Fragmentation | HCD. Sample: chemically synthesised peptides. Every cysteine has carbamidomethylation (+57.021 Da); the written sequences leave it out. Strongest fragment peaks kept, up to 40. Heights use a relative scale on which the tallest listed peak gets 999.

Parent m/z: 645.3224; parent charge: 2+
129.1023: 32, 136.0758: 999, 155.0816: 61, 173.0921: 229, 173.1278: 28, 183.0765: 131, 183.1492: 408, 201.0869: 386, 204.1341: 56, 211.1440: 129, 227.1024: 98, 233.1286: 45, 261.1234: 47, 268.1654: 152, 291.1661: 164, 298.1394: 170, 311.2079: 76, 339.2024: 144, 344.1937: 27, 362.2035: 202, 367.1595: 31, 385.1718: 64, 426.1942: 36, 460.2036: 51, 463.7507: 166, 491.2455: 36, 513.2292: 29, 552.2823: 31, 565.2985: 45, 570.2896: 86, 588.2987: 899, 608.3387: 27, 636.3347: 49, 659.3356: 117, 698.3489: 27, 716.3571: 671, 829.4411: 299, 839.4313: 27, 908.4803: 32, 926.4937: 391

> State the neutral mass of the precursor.
1288.630 Da, obtained as 2 × (m/z − 1.00728).

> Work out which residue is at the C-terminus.
The residue is lysine (K).

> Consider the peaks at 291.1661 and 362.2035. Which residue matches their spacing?
A gap of 71.0374 fits alanine (A), residue mass 71.0371.

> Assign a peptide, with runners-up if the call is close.
EAYPLGAPEASGK
Match probability: 0.99

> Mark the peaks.
ion	m/z
y1-H2O	129.1023
imm. Y	136.0758
a2	173.0921
b2-H2O	183.0765
internal-PL-CO	183.1492
b2	201.0869
y2	204.1341
internal-PL	211.1440
internal-PE	227.1024
internal-YP-CO	233.1286
internal-YP	261.1234
internal-PLG	268.1654
y3	291.1661
internal-APE	298.1394
internal-PLGA	339.2024
y4-H2O	344.1937
y4	362.2035
internal-PEAS	385.1718
y10^2+	463.7507
y5	491.2455
internal-PLGAPE	565.2985
y6-H2O	570.2896
y6	588.2987
y7	659.3356
y8-H2O	698.3489
y8	716.3571
y9	829.4411
y10-H2O	908.4803
y10	926.4937

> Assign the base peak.
For m/z 136.0758, the assignment is imm. Y: the immonium ion of tyrosine.